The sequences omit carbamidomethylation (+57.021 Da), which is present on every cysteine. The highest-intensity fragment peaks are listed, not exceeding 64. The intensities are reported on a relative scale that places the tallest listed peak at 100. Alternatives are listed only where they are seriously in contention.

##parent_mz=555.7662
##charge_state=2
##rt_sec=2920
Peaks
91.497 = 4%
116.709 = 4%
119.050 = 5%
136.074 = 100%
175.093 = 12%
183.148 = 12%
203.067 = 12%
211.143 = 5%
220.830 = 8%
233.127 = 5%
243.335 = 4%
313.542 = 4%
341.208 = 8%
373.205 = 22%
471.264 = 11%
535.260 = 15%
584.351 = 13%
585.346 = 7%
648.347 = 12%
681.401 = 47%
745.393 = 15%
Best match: SDYPLNVM(ox)R
Conf.: near certain
Competing matches: none close
Precursor mass error: +0.3 ppm
Explained intensity: 81%
Backbone bonds with an ion: 4 of 8
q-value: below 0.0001
Observed mass: 1109.518 Da
Residues whose order the peaks leave open: S1-D2, N6-R9
Peak annotations: Y immonium 136.074, int(PL-CO) 183.148, b2+ 203.067, int(PL) 211.143, y6++ 373.205, y4-CH4SO+ 471.264, y4+ 535.260, y5-CH4SO+ 584.351, y5+ 648.347, y6-CH4SO+ 681.401, y6+ 745.393

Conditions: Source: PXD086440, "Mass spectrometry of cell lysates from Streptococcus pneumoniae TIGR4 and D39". The study's record names Streptococcus pneumoniae TIGR4 and Streptococcus pneumoniae D39. Conditions of this sample: strain: D39; genotype: wild type; material: cell lysate; extract: size-exclusion fractions 4-5, >10 kDa, SDS-PAGE band. Digested with trypsin. The instrument was Q Exactive HF.